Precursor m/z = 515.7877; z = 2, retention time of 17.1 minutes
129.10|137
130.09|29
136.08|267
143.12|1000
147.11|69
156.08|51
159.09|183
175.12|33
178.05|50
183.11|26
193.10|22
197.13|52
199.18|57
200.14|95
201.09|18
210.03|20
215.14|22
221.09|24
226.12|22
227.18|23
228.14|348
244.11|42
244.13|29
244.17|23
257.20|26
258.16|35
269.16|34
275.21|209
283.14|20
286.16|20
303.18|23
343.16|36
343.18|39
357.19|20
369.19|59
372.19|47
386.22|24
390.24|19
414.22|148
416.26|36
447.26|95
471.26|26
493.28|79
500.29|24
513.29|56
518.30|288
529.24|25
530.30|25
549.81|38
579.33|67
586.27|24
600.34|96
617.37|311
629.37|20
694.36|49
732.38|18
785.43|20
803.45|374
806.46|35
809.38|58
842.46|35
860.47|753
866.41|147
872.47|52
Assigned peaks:
m/z 129.10: y1-H2O+
m/z 130.09: y1-NH3+
m/z 143.12: a1+
m/z 147.11: y1+
m/z 159.09: imm(W)
m/z 200.14: a2+
m/z 228.14: b2+
m/z 244.11: internal-GW
m/z 244.13: internal-DK
m/z 257.20: y2-H2O+
m/z 258.16: internal-WV-CO
m/z 275.21: y2+
m/z 286.16: internal-WV
m/z 343.16: internal-VAGD
m/z 343.18: internal-GWV
m/z 357.19: internal-WVA
m/z 372.19: internal-AGDK
m/z 386.22: a3+
m/z 390.24: y3+
m/z 414.22: b3+
m/z 447.26: y4+
m/z 500.29: y5-H2O+
m/z 513.29: b4+
m/z 518.30: y5+
m/z 600.34: y6-NH3+
m/z 617.37: y6+
m/z 785.43: y7-H2O+
m/z 803.45: y7+
m/z 842.46: y8-H2O+
m/z 860.47: y8+
What it could be:
1. (+57.02)-IGWVAGDKK | strong, 85%
2. something else | very weak, 15%
PTMs: carbamidomethylation on the N-terminus | Formula: C47H75N13O13 | Theoretical neutral mass: 1029.5607 Da | Mass error: +0.1 ppm | Intensity explained: 75% | Backbone bonds with an ion: 8 of 8 | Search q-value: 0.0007 | Protein: LL-diaminopimelate aminotransferase (dapC, Q1Q3U7) | Position in protein: 246-254 | Observed mass: 1029.561 Da | Residues the ladder does not order: none

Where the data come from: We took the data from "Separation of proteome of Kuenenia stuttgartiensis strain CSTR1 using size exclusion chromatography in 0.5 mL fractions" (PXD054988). Sample species: Candidatus Kuenenia stuttgartensis. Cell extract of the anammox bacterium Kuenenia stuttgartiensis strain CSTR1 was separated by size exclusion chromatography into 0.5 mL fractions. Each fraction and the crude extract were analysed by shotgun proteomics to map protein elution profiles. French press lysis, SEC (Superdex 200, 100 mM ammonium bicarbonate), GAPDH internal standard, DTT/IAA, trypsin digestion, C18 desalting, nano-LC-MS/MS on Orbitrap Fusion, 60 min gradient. Sample conditions: run type: fraction series; strain: CSTR1; material: cell extract; extract: size exclusion fraction F17 (0.5 mL); fraction: F17. Cleaved with trypsin. Spectra from Orbitrap Fusion, fragmentation method HCD.